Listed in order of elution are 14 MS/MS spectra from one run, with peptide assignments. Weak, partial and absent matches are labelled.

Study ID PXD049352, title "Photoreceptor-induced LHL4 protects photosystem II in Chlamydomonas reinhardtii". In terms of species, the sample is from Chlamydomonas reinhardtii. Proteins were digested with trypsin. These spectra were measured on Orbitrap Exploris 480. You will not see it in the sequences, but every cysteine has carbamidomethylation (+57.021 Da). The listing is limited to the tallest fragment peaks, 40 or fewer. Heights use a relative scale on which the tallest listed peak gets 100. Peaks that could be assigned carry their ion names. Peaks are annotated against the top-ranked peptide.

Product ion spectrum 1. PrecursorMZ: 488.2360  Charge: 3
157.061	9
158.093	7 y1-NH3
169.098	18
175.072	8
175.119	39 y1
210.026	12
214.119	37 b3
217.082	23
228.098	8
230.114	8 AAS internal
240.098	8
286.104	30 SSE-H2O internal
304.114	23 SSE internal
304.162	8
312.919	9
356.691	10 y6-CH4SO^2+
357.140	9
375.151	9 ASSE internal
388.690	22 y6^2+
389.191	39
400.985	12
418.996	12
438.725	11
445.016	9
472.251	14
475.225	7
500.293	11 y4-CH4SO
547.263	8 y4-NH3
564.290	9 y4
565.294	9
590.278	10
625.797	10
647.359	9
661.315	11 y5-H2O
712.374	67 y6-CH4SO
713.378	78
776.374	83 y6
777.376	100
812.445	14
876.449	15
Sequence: AAAASSEVPDM[Oxidation]NKR - 90%
Modified residues: oxidation on M11
Source protein: Cytochrome b6-f complex iron-sulfur subunit, chloroplastic (petC, P49728)

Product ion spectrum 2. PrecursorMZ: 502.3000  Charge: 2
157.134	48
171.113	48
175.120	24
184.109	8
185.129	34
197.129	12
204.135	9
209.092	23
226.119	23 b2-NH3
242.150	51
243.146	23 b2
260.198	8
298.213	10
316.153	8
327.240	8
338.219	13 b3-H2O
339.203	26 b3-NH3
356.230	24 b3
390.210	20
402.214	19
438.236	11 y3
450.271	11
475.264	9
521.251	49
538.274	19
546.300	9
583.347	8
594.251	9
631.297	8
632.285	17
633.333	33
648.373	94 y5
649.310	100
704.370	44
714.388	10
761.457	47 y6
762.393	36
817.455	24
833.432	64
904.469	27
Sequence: NKLPIQYK - 90%
Modified residues: none
Looks chimeric with: VAAIQMTGGR, 2+, precursor 502.27. Ions: b2 171.113 | y1 175.120 | b3 242.150 | y4 390.210 | y5 521.251 | y6 649.310 | y7 762.393 | y8 833.432 | y9 904.469

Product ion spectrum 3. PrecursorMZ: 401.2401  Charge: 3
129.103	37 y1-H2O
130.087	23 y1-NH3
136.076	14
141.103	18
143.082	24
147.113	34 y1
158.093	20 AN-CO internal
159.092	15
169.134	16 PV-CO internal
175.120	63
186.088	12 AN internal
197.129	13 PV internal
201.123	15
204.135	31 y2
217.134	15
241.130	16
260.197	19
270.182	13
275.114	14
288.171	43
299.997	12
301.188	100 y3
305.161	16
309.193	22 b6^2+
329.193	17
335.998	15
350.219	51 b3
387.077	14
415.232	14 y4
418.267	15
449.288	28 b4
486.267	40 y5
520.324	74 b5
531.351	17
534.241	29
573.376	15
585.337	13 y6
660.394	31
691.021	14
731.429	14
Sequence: VIHVAPVANPGK - 99%
Modified residues: none
Source protein: Hexosyltransferase (CHLRE_10g422450v5, A0A2K3D996)

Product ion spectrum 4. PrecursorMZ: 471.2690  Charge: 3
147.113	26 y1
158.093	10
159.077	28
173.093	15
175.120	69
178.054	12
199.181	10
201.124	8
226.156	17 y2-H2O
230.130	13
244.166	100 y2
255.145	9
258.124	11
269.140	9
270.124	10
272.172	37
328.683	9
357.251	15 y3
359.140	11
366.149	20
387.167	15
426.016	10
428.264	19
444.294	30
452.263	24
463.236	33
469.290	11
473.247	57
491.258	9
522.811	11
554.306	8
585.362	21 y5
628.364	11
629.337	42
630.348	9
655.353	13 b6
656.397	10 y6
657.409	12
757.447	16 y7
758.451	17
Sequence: DPRTGKTALDLPK - 99%
Modified residues: none
Source protein: Photosystem II CP47 reaction center protein (psbB, P37255)

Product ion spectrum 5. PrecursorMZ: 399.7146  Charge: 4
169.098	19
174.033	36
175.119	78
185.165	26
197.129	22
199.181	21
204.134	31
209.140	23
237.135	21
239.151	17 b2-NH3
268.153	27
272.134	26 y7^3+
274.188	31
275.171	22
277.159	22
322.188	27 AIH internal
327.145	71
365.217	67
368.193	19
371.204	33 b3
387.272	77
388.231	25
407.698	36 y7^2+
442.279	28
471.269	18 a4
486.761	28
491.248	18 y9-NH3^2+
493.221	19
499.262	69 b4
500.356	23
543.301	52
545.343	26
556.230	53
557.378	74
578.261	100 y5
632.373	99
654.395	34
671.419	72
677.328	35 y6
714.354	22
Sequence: VRDQVAIHVPCSSK - 90%
Modified residues: only the fixed ones

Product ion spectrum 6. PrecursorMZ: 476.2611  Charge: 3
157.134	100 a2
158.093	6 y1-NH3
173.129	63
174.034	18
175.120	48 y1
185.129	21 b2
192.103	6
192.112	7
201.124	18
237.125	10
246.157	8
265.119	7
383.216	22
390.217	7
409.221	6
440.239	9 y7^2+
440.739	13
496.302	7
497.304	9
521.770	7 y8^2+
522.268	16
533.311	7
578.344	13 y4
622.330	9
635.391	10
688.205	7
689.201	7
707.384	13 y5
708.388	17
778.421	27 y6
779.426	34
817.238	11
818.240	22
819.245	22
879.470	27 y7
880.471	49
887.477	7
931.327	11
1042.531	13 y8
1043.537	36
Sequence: AISLYTAEQFKR - 99%
Modified residues: none
Source protein: NADH:ubiquinone reductase (non-electrogenic) (CHLRE_19g750547v5, A0A2K3CNE3)

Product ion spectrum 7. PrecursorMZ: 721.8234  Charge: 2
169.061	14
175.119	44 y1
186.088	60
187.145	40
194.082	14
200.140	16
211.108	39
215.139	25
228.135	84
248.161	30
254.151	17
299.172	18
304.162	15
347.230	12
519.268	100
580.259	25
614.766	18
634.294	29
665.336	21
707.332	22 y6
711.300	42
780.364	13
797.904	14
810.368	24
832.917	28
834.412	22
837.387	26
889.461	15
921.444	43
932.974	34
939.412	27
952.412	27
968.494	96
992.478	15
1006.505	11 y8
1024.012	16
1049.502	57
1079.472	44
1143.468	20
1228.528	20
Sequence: FCEWITSTENR - 90%
Modified residues: only the fixed ones
Source protein: Photosystem II protein D1 (psbA, P07753)

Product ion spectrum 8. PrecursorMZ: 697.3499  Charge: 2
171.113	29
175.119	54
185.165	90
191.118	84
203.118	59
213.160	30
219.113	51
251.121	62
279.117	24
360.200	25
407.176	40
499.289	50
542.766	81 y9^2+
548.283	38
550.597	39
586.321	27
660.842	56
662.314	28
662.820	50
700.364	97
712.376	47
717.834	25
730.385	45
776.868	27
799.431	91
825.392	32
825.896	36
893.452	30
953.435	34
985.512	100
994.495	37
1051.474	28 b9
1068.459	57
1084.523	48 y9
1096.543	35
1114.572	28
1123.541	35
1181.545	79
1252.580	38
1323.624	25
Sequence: [Gln->pyro-Glu]-QVVPCHFEAPVK - 60%

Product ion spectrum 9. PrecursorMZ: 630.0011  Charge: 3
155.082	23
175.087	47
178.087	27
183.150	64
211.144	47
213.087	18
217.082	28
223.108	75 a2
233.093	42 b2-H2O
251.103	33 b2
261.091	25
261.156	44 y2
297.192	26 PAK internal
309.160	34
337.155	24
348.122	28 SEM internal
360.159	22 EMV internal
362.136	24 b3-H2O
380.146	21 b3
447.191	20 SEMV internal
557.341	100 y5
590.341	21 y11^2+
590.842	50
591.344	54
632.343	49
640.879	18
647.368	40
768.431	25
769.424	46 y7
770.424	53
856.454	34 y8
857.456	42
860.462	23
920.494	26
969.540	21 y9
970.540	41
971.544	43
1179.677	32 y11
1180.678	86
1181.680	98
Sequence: YSEMVVPILSPDPAKNK - 99%
Modified residues: none
Source protein: Cytochrome f (petA, P23577)

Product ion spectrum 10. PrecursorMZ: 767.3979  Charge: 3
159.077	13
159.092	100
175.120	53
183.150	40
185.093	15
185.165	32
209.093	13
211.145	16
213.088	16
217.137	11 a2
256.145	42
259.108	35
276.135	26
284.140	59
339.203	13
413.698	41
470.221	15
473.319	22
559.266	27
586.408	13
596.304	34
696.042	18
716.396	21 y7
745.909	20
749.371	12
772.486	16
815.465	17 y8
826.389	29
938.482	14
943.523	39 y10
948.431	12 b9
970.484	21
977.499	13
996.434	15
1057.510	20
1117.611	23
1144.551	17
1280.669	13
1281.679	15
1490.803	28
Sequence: MLATGSNCLPAAGIGAVADQLAAK - 60%

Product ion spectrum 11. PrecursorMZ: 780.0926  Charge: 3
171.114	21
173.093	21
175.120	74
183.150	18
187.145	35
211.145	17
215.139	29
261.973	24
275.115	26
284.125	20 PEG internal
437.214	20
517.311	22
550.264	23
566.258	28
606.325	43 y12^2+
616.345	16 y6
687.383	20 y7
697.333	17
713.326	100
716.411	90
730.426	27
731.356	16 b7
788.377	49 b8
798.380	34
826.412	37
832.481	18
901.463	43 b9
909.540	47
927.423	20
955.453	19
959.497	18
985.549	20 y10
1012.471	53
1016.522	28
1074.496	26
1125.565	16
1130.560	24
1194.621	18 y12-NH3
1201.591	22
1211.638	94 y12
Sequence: WAM[Oxidation]LAAAGILIPEGLQANGANIK - 90%
Modified residues: oxidation on M3
Source protein: Chlorophyll a-b binding protein, chloroplastic (lhcb5, Q9FEK6)
Looks chimeric with: TLLTEAALAALAANGGGDGGVTAVAR, 3+, precursor 780.76. Ions: y1 175.120 | b2 215.139 | y5 517.311 | y8 730.426 | y11 959.497 | y12 1016.522 | y13 1130.560 | y14 1201.591

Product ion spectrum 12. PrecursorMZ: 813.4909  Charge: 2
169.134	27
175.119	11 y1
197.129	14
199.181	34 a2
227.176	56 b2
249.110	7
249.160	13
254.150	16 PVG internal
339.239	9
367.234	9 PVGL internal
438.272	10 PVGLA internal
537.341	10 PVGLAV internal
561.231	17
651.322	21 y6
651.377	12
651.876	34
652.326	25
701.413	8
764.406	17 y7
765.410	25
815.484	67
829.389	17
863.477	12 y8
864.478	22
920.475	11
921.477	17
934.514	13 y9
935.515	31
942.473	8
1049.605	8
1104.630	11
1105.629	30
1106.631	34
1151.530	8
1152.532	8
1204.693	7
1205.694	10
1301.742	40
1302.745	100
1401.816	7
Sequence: LLVPVGLAVLGAAYNR - 90%
Modified residues: none
Source protein: Uncharacterized protein (CHLRE_13g584250v5, A8HU99)

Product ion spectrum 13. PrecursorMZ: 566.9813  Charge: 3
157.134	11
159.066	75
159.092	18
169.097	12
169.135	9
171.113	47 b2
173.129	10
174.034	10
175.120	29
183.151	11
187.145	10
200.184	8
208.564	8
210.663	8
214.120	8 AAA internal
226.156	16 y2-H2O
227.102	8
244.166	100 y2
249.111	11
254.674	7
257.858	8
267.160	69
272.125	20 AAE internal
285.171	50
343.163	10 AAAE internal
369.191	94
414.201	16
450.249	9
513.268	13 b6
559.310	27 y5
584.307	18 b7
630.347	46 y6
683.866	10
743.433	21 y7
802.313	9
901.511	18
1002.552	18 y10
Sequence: AVAAAEAITSALASLDPK - 99%
Modified residues: none
Source protein: Signal peptide peptidase (CHLRE_14g617300v5, A0A2K3CXQ3)

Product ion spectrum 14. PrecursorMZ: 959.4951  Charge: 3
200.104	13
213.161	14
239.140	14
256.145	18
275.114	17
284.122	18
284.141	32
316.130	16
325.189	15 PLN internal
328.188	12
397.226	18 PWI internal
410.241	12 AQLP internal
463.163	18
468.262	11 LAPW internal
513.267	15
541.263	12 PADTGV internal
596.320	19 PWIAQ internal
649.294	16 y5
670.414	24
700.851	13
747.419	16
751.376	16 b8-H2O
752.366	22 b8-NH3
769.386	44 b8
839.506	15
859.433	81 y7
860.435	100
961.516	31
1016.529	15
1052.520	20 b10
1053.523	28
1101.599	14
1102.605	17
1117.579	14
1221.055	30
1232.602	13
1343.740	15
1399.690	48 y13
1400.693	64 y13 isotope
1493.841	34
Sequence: QGSQSPLAPWIAQLPADTGVPLNWSDK - 60%